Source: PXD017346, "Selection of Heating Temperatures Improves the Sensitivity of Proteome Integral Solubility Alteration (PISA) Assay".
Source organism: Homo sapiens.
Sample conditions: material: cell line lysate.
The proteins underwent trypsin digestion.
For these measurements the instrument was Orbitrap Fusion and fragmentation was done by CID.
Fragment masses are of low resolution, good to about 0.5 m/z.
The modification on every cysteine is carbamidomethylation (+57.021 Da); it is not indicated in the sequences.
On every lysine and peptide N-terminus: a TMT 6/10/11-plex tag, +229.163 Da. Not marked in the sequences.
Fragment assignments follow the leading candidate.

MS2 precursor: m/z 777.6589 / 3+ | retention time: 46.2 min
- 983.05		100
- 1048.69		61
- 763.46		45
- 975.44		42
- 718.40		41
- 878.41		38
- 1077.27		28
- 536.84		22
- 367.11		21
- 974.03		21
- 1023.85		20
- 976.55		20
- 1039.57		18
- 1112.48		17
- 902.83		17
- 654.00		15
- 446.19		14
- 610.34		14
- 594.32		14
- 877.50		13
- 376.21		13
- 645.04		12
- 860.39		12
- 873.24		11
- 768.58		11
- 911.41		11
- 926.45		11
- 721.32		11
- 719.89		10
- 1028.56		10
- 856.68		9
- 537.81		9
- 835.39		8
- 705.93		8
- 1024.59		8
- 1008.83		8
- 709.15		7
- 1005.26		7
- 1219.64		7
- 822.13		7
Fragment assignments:
* 367.11 = y3
* 446.19 = b2
* 610.34 = b9^2+
* 645.04 = b10-H2O^2+
* 654.00 = b10^2+
* 718.40 = b11-H2O^2+
* 763.46 = y7
* 860.39 = b6
* 878.41 = y8
* 926.45 = b15^2+
* 974.03 = b16-H2O^2+
* 975.44 = b7
* 976.55 = b7 iso1
* 983.05 = b16^2+
* 1039.57 = b17-H2O^2+
* 1048.69 = b17^2+
* 1077.27 = b18^2+
* 1112.48 = y10
* 1219.64 = b9
Peptide: SEPDDSDPFSFDGPEIMGC (90%)
Modifications: only the fixed ones; Elemental formula: C96[13C]4H144N21[15N]O38S2; Theoretical neutral mass: 2329.9558 Da; Precursor mass error: -0.4 ppm; Organism: Homo sapiens; Neutral mass: 2329.955 Da; Order not fixed by the main ion series: S1-E2, P3-S6, P8-F9, G13-E15